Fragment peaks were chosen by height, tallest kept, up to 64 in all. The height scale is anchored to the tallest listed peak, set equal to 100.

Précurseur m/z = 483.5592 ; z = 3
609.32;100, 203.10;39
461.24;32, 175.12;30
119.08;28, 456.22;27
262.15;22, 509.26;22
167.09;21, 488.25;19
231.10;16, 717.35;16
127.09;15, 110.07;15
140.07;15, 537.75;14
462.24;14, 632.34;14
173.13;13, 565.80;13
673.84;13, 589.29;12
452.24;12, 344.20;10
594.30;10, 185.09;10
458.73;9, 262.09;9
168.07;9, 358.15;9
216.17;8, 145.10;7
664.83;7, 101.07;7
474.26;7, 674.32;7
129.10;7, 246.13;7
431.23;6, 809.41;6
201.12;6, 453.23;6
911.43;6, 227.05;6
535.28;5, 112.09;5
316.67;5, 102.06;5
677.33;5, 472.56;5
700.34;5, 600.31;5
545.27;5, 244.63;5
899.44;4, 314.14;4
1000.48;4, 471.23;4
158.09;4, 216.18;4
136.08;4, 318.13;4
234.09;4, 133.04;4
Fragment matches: 175.12 is y1 +R, 262.15 is y2 +S, 488.25 is y4 +PE, 244.63 is y4^2, 589.29 is y5 +T, 717.35 is y6 +Q, 911.43 is y7 +H(+57.02), 456.22 is y7^2, 537.75 is y8^2 +Y, 594.30 is y9^2 +L, 674.32 is y10^2 +C(+57.02), 262.09 is b2 +TC(+57.02), 158.09 is y1-NH3, 234.09 is a2, 314.14 is int. PES, 471.23 is int. LYH(+57.02), 101.07 is Imm-Q, 102.06 is Imm-E, 110.07 is Imm-H, 112.09 is Imm-R-NH3, 133.04 is Imm-C(cam), 136.08 is Imm-Y
ID: TC(+57.02)LYH(+57.02)QTPESR
Confidence: probable, 90%
Molecular formula: C60H93N19O21S
Precursor mass error: +3.0 ppm
Matched intensity: 30%
Backbone bonds with an ion: 9 of 10
Order not fixed by the main ion series: P8-E9

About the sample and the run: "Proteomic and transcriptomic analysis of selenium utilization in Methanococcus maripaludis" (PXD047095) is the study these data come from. The sample material stems from Methanococcus maripaludis. The study asks which genes and proteins of the methanogenic archaeon Methanococcus maripaludis respond to selenium supply. Five replicate cultures grown with selenite (culture 0) were serially passaged eight times in selenium-free medium (cultures 1 to 8), and the proteome and transcriptome of selenium-adequate and selenium-depleted cells were compared. Selenium sources and putative transporter mutants were further tested with a reporter strain. Experimental condition: strain: JJ (DSM 2067); genome: CP026606; material: cells; medium: McSe medium. Protein cleavage by trypsin. Fragmentation: HCD; instrument: Q Exactive.